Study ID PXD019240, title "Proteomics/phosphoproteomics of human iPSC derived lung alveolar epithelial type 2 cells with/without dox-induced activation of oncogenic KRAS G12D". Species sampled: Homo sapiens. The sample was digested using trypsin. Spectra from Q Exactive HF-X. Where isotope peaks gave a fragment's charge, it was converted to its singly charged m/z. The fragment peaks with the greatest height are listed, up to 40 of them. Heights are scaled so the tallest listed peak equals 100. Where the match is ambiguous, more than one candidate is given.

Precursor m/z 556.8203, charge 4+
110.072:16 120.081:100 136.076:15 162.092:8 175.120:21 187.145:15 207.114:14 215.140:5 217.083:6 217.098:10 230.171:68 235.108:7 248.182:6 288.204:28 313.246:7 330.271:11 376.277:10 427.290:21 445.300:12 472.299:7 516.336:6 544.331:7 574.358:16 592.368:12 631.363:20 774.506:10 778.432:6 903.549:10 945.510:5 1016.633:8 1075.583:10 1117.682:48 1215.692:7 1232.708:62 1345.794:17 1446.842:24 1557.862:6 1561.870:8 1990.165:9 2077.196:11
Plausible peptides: {"FSK(+229.16)ADTIDTIEK(+229.16)EIR": "99%"}
Formula: C93[13C]8H168N22[15N]2O31
Share of listed intensity explained: 85%
Cleavages seen: 13 of 14
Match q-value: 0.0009
Species: Homo sapiens
Neutral mass: 2223.252 Da
Peak assignments:
110.072 16 none
120.081 100 imm. F
136.076 15 none
162.092 8 none
175.120 21 y(1)
187.145 15 int(TI-CO)
207.114 14 a(2)
215.140 5 int(TI)
217.083 6 int(DT)
217.098 10 b(2)-H2O
230.171 68 whole tag
235.108 7 b(2)
248.182 6 none
288.204 28 y(2)
313.246 7 none
330.271 11 none
376.277 10 none
427.290 21 int(SK(+229.16)-H2O)
445.300 12 int(SK(+229.16))
472.299 7 none
516.336 6 int(SK(+229.16)A)
544.331 7 int(K(+229.16)AD)
574.358 16 b(3)-H2O
592.368 12 b(3)
631.363 20 int(SK(+229.16)AD)
774.506 10 y(4)
778.432 6 b(5)
903.549 10 y(5)
945.510 5 none
1016.633 8 y(6)
1075.583 10 none
1117.682 48 y(7)
1215.692 7 y(8)-NH3
1232.708 62 y(8)
1345.794 17 y(9)
1446.842 24 y(10)
1557.862 6 none
1561.870 8 y(11)
1990.165 9 y(13)
2077.196 11 y(14)